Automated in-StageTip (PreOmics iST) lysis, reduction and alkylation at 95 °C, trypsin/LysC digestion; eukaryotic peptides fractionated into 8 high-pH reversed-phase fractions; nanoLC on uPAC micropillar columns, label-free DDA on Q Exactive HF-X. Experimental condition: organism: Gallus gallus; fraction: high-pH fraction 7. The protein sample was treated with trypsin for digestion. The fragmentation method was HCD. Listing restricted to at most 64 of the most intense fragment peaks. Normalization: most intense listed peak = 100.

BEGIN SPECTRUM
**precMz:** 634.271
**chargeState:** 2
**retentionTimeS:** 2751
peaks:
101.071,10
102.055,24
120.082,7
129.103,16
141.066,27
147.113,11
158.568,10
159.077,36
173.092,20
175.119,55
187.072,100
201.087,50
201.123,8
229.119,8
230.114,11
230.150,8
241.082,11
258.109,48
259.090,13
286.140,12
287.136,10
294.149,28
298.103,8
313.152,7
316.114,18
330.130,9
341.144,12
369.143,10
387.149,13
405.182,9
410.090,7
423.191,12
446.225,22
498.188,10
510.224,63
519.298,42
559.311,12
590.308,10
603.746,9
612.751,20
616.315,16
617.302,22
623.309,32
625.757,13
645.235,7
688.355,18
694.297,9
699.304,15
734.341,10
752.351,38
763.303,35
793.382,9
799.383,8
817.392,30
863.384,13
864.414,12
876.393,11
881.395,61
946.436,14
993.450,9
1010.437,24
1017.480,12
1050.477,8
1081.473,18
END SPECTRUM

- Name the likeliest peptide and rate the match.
  ADAEEEISEM[Oxidation]K
P(correct): 99%

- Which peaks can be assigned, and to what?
  y1 (147.11); y2 (294.15); y3 (423.19); y4 (510.22); y5 (623.31); y6 (752.35); y7 (881.40); y8 (1010.44); y9 (1081.47); b2 (187.07); b3 (258.11); b4 (387.15); b6 (645.24); y1-H2O (129.10); y2-CH4SO (230.15); y3-H2O (405.18); y4-CH4SO (446.23); y5-CH4SO (559.31); y6-CH4SO (688.36); y6-H2O (734.34); y7-CH4SO (817.39); y7-H2O (863.38); y8-CH4SO (946.44); y9-CH4SO (1017.48); b4-H2O (369.14); b5-H2O (498.19); a2 (159.08); a3 (230.11); parent-NH3^2 (625.76); internal AE-CO (173.09); internal AE (201.09); internal IS (201.12); internal DAE-H2O (298.10); internal DAE (316.11); internal AEE (330.13); immonium E (102.06)

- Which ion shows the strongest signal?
  m/z 187.072 is identified as b2, representing the first 2 residues (AD), charge 1+.

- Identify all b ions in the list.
  b2, b3, b4 and b6.

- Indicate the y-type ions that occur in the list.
  y1, y2, y3, y4, y5, y6, y7, y8 and y9.